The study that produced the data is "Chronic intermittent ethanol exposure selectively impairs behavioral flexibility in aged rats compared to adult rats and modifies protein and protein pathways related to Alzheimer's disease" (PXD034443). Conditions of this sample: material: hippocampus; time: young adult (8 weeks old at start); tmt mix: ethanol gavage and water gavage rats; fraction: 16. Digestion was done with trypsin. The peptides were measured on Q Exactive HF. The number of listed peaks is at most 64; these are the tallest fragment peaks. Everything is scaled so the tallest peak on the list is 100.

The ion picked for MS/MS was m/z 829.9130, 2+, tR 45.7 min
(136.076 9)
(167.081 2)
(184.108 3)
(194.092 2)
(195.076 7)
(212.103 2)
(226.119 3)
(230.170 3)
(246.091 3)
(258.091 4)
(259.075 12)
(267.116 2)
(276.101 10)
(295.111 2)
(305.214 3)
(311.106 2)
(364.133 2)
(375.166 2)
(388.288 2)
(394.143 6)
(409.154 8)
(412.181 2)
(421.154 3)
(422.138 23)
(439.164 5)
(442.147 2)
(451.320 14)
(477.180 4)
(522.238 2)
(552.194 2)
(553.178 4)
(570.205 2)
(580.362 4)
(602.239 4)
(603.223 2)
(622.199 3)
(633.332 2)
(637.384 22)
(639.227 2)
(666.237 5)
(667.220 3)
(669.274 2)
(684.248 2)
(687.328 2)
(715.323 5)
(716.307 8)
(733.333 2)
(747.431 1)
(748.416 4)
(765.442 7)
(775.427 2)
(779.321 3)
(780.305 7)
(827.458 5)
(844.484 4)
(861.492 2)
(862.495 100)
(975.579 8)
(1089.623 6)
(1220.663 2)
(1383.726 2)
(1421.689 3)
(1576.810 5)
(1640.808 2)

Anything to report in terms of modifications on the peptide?
Yes. On the peptide: oxidation on M2 and a TMTpro tag on K11.

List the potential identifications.
QM[+15.9949]YMNLPQGEK[+304.2071]
Probability correct: 99%

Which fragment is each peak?
136.076 (Imm-Y); 212.103 (b2-CH4SO); 226.119 (int(PQ)); 246.091 (int(MN)); 258.091 (b2-H2O); 259.075 (b2-NH3); 267.116 (int(YM-CO)); 276.101 (b2); 295.111 (int(YM)); 305.214 (intact tag); 311.106 (int(M[+15.9949]Y)); 375.166 (b3-CH4SO); 409.154 (int(YMN)); 412.181 (int(PQGE)); 421.154 (b3-H2O); 422.138 (b3-NH3); 439.164 (b3); 442.147 (int(M[+15.9949]YM)); 451.320 (y1); 522.238 (int(YMNL)); 552.194 (b4-H2O); 553.178 (b4-NH3); 570.205 (b4); 580.362 (y2); 637.384 (y3); 666.237 (b5-H2O); 667.220 (b5-NH3); 684.248 (b5); 733.333 (b6-CH4SO); 747.431 (y4-H2O); 748.416 (y4-NH3); 765.442 (y4); 779.321 (b6-H2O); 780.305 (b6-NH3); 844.484 (y5-H2O); 862.495 (y5); 975.579 (y6); 1089.623 (y7); 1220.663 (y8); 1383.726 (y9)

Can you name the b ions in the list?
b2, b3, b4 and b5.

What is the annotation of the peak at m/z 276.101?
That's b2 at m/z 276.101, in other words the first 2 residues (QM), charge 1+.